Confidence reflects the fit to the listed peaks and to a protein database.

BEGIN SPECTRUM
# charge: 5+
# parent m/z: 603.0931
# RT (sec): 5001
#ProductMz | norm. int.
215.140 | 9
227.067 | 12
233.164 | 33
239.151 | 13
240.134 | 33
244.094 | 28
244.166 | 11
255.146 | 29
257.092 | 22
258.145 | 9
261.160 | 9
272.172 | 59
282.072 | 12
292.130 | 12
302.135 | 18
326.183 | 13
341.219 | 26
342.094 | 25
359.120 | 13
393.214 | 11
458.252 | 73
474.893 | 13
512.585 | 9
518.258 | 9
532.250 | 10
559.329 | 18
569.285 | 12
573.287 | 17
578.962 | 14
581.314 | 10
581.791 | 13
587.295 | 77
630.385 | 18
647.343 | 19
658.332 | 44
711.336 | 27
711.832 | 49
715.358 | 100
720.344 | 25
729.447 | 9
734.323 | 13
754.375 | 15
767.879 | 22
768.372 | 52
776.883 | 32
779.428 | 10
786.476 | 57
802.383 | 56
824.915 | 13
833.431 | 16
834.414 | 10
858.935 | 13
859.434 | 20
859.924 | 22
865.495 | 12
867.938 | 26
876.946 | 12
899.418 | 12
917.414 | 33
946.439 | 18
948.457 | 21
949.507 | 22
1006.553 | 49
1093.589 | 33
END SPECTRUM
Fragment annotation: 239.151 = b2-H2O, 240.134 = b2-NH3, 244.094 = DQ internal, 255.146 = y2-NH3, 272.172 = y2, 302.135 = SVD internal, 359.120 = DQD internal, 458.252 = y3, 518.258 = b13^3+, 569.285 = y4-H2O, 581.791 = b10-NH3^2+, 587.295 = y4, 658.332 = y5, 711.336 = b12-H2O^2+, 711.832 = b12-NH3^2+, 715.358 = y6, 720.344 = b12^2+, 767.879 = b13-H2O^2+, 768.372 = b13-NH3^2+, 776.883 = b13^2+, 802.383 = y7, 824.915 = b14-NH3^2+, 833.431 = b14^2+, 867.938 = b15-H2O^2+, 876.946 = b15^2+, 917.414 = y8, 946.439 = b25^3+
Best candidate: QKAEVYSHVHMELISVDQDSGAEWPR - probable, 90%
Modifications: none | Theoretical neutral mass: 3010.4243 Da | Share of listed intensity explained: 58% | Bond coverage: 12 of 25 | Observed mass: 3010.429 Da | Residues whose order the peaks leave open: Q1-E12, V16-Q18

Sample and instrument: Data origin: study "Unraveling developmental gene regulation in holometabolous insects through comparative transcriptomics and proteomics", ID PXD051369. This one is from Bombyx mori. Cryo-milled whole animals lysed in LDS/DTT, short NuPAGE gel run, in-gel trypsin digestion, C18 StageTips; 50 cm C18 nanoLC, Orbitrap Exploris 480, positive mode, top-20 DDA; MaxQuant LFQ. Sample details: material: whole animal; time: egg, freshly laid (white); stage: egg. Digestion was done with trypsin. Setup: Orbitrap Exploris 480, HCD.